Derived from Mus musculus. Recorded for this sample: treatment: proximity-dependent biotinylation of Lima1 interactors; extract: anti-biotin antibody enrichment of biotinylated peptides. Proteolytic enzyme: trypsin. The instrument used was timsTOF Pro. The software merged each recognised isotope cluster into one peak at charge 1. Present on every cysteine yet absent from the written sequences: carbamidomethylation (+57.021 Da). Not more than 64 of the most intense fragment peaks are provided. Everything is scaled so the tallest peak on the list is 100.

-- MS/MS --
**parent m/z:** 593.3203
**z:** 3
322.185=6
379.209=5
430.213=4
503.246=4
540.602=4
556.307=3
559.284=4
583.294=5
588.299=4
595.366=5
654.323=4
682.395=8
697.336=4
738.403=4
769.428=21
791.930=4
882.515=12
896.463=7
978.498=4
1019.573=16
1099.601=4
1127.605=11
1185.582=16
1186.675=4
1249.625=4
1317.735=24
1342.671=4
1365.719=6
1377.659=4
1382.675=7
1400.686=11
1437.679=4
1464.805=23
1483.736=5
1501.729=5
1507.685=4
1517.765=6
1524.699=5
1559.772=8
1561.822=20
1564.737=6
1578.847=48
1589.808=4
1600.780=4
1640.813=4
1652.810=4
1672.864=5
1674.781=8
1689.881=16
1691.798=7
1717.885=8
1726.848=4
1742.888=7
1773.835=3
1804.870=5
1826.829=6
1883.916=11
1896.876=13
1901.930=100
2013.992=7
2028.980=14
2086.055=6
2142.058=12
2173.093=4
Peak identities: 595.366 y5; 682.395 y6; 769.428 y7; 882.515 y8; 1019.573 y9; 1317.735 y12; 1464.805 y13; 1578.847 y14; 1377.659 b13; 1561.822 y14-NH3; 1689.881 y15-NH3; 583.294 b11-H2O++; 379.209 LQH internal
Peptide: AQNFGLQHLSSGHLLR, probability 0.99
Mods: none
Formula: C78H124N26O22
Precursor error: +0.4 ppm
Matched intensity: 34%
Bonds covered: 9 of 15
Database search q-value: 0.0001
Source protein: Adenylate kinase 4, mitochondrial (Ak4, Q9WUR9)
Species: Mus musculus
Specificity: one end was not made by the enzyme